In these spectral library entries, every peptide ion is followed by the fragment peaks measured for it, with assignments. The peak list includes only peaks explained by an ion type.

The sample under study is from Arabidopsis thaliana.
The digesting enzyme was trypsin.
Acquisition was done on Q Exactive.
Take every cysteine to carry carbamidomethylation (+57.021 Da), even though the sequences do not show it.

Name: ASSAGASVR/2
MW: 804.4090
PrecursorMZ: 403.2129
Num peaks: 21
129.0670 5 internal AG
131.0820 29 a2
141.0670 8 b2-H2O
158.0930 13 y1-NH3
159.0770 18 b2
175.1200 100 y1
200.1050 4 internal AGA
228.1000 17 b3-H2O
257.1610 9 y2-NH3
274.1880 15 y2
287.1370 8 internal SAGA
315.1730 8 y7-H2O++
344.1920 2 y3-NH3
361.2210 10 y3
432.2570 16 y4
489.2810 78 y5
560.3180 35 y6
629.3340 5 y7-H2O
647.3510 42 y7
716.3750 2 y8-H2O
734.3800 8 y8
Confidence: confident

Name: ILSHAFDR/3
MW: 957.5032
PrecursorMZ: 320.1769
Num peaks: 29
120.0820 6 immonium F
158.0930 5 y1-NH3
173.1300 5 internal LS-CO
175.1200 43 y1
181.1100 6 internal HA-CO
197.1040 8 internal SH-CO
199.1820 8 a2
201.1240 4 internal LS
207.0880 6 internal SH-H2O
209.1050 11 internal HA
219.1150 1 y3++
225.1000 31 internal SH
273.1200 6 y2-NH3
278.1270 1 internal SHA-H2O
290.1500 5 y2
296.1360 4 internal SHA
323.1600 58 y5++
338.1850 6 internal LSH
366.6770 29 y6++
409.2210 1 internal LSHA
414.2130 1 y7-H2O++
420.1920 2 y3-NH3
423.2190 4 y7++
437.2160 29 y3
471.2020 3 internal HAFD
491.2290 4 y4-NH3
508.2550 100 y4
645.3150 14 y5
732.3470 12 y6
Confidence: confident

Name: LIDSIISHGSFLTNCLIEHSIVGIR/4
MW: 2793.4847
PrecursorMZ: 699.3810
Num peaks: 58
120.0810 9 immonium F
133.0440 5 immonium C(cam)
175.1200 11 y1
195.0890 2 internal HG
199.1820 100 a2
201.1240 6 internal SI
203.0680 4 internal DS
216.0980 2 internal TN
225.0990 7 internal SH
227.1760 18 b2
229.1200 4 internal ID
274.1210 3 internal CL
275.0830 2 internal NC
282.1210 2 internal SHG
298.1410 19 internal IDS-H2O
316.1520 16 internal IDS
342.2040 5 b3
345.2250 9 y3
382.2340 2 y7-H2O++
388.1670 2 internal NCL
391.2400 9 y7++
401.2390 3 a4
411.2270 5 b4-H2O
429.2390 8 b4
444.2960 10 y4
455.7600 5 y8++
512.3040 5 y9++
557.3770 8 y5
644.4130 28 y6
648.8550 4 y11++
685.0290 9 y18+++
705.8740 6 y12++
714.0450 8 y19+++
751.7360 5 y20+++
756.4030 7 y13++
781.4730 33 y7
789.4340 3 y21+++
812.9530 7 y14++
818.4430 6 y22+++
856.7870 19 y23+++
886.4770 4 y15++
894.4770 4 y24+++
910.5150 46 y8
921.4970 2 y16-NH3++
929.9970 5 y16++
949.4930 4 y17-H2O++
958.5130 19 y17++
1018.5320 4 y18-NH3++
1023.5980 30 y9
1027.0410 13 y18++
1061.5450 3 y19-H2O++
1070.5590 18 y19++
1127.1000 5 y20++
1136.6890 9 y10
1170.6250 3 b11
1296.7061 6 y11
1410.7660 6 y12
1511.7970 7 y13
Confidence: confident